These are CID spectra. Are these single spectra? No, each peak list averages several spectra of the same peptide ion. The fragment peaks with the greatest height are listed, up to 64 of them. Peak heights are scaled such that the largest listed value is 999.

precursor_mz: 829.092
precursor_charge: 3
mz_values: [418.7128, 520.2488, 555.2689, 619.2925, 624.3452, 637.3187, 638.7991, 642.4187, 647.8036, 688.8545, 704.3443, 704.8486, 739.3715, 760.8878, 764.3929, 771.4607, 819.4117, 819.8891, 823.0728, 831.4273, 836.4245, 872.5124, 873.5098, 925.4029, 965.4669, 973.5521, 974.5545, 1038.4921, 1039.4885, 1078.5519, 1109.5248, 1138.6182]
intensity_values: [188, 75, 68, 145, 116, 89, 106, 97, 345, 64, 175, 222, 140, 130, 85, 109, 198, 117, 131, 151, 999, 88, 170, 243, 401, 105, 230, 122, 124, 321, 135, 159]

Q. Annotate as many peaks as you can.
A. y6 624.3452 | y7 +D 739.3715 | y8 +P 836.4245 | y8(2+) 418.7128 | y9 +E 965.4669 | y10 +L 1078.5519 | y13(2+) +QGL 688.8545 | b6 637.3187 | b8 +C(cam)Q 925.4029 | b9 +I 1038.4921 | b10 +A 1109.5248 | b10(2+) 555.2689 | b11(2+) +Q 619.2925 | b12(2+) +G 647.8036 | b13(2+) +L 704.3443 | b14(2+) +L 760.8878 | b12-H2O(2+) 638.7991 | precursor-H2O(3+) 823.0728 | b13(2+) iso1 704.8486 | b9 iso1 1039.4885

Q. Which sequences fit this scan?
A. EGHVLTC(cam)QIAQGLLEPDAAHAVR
Certainty: 0.98

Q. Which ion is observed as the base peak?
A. mz=836.4245; ion=y8; description=the last 8 residues (PDAAHAVR), charge 1+

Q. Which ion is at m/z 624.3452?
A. The peak at m/z 624.3452 comes from y6, that is, the last 6 residues (AAHAVR), charge 1+.

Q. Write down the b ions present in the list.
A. b6, b8, b9, b10, b11, b12, b13 and b14.

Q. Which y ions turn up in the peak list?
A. y6, y7, y8, y9, y10 and y13.